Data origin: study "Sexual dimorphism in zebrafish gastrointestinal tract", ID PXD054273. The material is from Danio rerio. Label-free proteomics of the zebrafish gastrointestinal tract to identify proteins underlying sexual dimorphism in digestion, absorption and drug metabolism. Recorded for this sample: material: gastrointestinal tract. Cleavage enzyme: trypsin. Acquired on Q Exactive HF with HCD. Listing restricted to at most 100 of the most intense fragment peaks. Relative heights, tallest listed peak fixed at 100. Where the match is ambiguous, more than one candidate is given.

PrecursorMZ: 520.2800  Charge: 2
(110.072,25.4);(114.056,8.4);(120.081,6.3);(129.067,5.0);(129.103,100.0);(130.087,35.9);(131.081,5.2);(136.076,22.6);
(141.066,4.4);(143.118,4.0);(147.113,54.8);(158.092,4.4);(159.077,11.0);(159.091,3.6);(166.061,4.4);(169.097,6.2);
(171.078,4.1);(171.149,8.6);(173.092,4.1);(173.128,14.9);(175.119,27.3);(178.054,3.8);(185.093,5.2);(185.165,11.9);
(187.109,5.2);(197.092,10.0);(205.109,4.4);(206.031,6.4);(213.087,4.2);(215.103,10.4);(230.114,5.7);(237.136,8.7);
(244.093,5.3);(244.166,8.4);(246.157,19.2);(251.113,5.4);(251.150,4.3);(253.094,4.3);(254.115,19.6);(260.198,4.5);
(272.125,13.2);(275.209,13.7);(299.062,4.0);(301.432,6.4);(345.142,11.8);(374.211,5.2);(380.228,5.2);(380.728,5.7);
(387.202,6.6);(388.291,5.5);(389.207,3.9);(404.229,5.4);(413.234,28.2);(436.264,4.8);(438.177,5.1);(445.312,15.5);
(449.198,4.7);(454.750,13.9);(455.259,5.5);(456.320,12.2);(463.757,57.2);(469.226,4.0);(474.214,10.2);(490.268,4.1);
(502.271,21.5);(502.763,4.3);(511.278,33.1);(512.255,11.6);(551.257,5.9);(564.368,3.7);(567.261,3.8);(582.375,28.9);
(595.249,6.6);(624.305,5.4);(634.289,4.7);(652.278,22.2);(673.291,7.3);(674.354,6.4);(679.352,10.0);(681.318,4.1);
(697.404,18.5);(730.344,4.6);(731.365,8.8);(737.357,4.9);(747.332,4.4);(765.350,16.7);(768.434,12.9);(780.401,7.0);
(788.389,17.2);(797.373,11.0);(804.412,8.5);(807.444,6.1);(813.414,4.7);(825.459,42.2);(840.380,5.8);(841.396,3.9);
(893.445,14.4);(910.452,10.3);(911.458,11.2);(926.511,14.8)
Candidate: (+42.01)-ATGADHGLKK (confidence 99%)
Modified residues: acetylation on the N-terminus | Theoretical neutral mass: 1038.5458 Da | Precursor error: -0.3 ppm | Matched intensity: 60% | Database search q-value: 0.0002 | From protein: Syntaxin-binding protein 3 (stxbp3, Q6PD84) | Residues: 2-11 | Precursor neutral mass: 1038.545 Da | Stretches of unproven order: none
Marked peaks: 147.11 is y(1) | 275.21 is y(2) | 388.29 is y(3) | 445.31 is y(4) | 582.38 is y(5) | 697.40 is y(6) | 768.43 is y(7) | 825.46 is y(8) | 413.23 is y(8)^2 | 926.51 is y(9) | 463.76 is y(9)^2 | 114.06 is b(1) | 215.10 is b(2) | 272.13 is b(3) | 595.25 is b(6) | 652.28 is b(7) | 765.35 is b(8) | 893.45 is b(9) | 129.10 is y(1)-H2O | 130.09 is y(1)-NH3 | 807.44 is y(8)-H2O | 404.23 is y(8)-H2O^2 | 454.75 is y(9)-H2O^2 | 197.09 is b(2)-H2O | 254.12 is b(3)-H2O | 747.33 is b(8)-H2O | 187.11 is a(2) | 737.36 is a(8) | 511.28 is p-H2O^2 | 129.07 is internal GA | 131.08 is internal TG-CO | 141.07 is internal TG-H2O | 159.08 is internal TG | 230.11 is internal TGA | 244.09 is internal GAD | 253.09 is internal DH | 345.14 is internal TGAD | 110.07 is immonium H